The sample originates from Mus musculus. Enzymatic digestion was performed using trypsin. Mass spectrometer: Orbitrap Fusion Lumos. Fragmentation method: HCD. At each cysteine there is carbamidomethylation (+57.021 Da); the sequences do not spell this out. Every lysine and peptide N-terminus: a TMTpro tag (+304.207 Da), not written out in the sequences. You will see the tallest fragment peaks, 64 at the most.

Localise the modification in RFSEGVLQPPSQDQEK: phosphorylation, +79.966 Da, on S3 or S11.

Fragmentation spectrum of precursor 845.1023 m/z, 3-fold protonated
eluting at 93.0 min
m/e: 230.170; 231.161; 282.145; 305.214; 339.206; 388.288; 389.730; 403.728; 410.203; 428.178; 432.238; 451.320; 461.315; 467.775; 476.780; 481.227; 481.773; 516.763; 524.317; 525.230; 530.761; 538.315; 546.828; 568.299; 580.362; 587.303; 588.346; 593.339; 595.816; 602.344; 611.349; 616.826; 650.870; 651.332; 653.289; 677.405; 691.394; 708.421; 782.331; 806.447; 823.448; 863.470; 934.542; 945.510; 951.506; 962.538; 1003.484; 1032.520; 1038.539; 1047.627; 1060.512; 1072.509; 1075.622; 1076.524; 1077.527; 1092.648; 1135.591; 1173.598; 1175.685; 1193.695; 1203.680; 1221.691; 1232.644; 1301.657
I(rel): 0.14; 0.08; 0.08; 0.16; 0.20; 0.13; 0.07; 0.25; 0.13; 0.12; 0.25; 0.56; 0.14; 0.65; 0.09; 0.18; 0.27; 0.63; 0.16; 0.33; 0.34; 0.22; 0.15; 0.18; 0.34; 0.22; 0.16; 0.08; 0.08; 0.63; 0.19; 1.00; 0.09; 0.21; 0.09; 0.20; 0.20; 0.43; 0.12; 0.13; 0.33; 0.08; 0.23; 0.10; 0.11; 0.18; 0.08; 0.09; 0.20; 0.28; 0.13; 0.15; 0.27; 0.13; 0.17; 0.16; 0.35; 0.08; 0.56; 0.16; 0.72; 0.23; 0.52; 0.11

The residue carrying it is S3: RFS[Phospho]EGVLQPPSQDQEK. y8++ at 616.826, y7 at 1135.591 and y8 at 1232.644: consistent with S3, not with S11.

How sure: 0.99
Fragment assignments:
451.320	y1
580.362	y2
708.421	y3
823.448	y4
951.506	y5
1038.539	y6
1135.591	y7
568.299	y7++
1232.644	y8
616.826	y8++
461.315	b1
231.161	b1++
481.227	b5++
1060.512	b6
530.761	b6++
1173.598	b7
587.303	b7++
1301.657	b8
651.332	b8++
691.394	y3-NH3
677.405	b3-H3PO4
339.206	b3-H3PO4++
806.447	b4-H3PO4
403.728	b4-H3PO4++
863.470	b5-H3PO4
432.238	b5-H3PO4++
962.538	b6-H3PO4
481.773	b6-H3PO4++
1075.622	b7-H3PO4
538.315	b7-H3PO4++
1203.680	b8-H3PO4
602.344	b8-H3PO4++
650.870	b9-H3PO4++
1032.520	a6
282.145	int PPS
410.203	int QPPS
428.178	int PSQD
525.230	int PPSQD
653.289	int PPSQDQ
305.214	cleaved tag